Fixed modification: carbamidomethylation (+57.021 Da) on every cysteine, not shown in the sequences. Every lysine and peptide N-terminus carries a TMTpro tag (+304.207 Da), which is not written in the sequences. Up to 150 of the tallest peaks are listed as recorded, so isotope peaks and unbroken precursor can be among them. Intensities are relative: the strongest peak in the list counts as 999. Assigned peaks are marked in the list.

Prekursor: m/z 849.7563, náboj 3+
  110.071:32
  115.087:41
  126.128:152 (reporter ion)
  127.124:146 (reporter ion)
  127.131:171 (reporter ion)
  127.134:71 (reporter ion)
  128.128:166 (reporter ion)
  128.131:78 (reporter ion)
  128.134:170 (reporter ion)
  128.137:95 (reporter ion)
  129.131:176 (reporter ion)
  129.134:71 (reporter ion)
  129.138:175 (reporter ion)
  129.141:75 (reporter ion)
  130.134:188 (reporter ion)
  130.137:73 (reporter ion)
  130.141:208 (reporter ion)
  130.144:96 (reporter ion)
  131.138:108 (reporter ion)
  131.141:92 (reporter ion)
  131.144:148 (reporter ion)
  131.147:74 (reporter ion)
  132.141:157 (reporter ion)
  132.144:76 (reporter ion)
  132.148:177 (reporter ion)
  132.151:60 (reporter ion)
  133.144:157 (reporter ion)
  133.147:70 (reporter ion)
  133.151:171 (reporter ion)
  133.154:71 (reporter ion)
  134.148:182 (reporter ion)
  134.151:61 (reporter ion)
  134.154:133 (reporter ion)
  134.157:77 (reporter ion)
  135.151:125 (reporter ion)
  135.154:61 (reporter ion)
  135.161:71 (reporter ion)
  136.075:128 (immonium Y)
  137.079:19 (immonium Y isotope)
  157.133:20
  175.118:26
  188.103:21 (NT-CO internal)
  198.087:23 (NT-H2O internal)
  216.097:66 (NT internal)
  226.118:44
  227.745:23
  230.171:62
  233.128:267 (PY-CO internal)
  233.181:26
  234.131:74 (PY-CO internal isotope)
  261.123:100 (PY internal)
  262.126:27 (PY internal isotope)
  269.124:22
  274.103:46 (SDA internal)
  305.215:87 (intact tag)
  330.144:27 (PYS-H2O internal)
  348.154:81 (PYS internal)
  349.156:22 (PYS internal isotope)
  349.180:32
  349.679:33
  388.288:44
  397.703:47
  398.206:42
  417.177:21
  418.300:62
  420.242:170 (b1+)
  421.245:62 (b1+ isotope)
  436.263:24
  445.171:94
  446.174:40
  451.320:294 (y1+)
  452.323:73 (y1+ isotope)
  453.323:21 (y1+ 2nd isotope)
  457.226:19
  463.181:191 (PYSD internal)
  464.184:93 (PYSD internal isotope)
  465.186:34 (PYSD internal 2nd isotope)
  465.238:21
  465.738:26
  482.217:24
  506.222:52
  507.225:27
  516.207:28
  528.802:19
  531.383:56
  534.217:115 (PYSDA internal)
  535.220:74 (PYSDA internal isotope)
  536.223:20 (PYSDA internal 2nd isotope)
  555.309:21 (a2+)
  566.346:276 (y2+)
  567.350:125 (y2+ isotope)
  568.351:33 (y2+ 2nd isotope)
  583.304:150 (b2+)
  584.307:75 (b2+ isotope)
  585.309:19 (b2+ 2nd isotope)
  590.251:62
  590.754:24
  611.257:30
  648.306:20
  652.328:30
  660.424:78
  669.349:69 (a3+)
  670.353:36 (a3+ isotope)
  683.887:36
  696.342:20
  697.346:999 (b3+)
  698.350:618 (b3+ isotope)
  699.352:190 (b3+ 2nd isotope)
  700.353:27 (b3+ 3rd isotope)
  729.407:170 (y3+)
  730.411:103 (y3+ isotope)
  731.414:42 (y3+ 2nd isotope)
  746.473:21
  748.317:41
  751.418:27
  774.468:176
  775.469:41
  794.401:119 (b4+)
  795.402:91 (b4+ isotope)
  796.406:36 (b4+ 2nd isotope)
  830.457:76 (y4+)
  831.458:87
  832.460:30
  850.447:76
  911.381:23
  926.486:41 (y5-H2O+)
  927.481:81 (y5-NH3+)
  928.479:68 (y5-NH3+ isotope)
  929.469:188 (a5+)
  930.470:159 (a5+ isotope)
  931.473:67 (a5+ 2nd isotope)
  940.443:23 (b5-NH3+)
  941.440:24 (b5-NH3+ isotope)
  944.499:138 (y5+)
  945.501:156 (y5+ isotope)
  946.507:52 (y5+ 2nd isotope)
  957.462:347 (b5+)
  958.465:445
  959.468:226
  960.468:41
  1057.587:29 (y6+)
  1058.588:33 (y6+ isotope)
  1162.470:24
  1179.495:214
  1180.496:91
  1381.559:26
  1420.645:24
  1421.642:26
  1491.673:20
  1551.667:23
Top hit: DYNPYPYSDAINTYDK (99%)
Modifications: only the fixed ones
Molecular formula: C104[13C]14H169N21[15N]4O37
Calculated mass: 2546.2462 Da
Matched intensity: 79%
Bonds covered: 11 of 15
Taxon: Homo sapiens
Neutral mass: 2546.247 Da

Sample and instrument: Organism of origin: Homo sapiens. Sample details: material: cells. For digestion, trypsin was used. The technique used to fragment the peptides was HCD.